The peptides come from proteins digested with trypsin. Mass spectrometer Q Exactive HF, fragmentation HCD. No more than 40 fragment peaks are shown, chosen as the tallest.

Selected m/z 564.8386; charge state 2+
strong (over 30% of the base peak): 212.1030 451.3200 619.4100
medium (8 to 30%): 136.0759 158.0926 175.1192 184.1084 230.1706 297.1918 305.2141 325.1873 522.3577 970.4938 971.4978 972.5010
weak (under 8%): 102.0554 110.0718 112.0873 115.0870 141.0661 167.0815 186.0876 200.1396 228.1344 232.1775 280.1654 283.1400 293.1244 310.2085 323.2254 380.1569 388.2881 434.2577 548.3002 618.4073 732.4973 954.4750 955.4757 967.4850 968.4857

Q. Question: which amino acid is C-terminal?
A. The residue is lysine (K).

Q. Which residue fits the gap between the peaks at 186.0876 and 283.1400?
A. Spacing 97.0524 -> proline (P), residue mass 97.0528.

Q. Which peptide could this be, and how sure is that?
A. {"NAPNIPAK(+304.21)": "near certain, 99%"}

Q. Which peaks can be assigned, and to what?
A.
158.0926  a2
186.0876  b2
283.1400  b3
305.2141  tag ion
325.1873  internal PNI
380.1569  b4-NH3
451.3200  y1
522.3577  y2
619.4100  y3
732.4973  y4

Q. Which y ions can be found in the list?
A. y1, y2, y3 and y4.

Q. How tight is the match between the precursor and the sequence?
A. Computed m/z 564.8385, giving +0.3 ppm error.

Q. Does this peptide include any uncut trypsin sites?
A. No.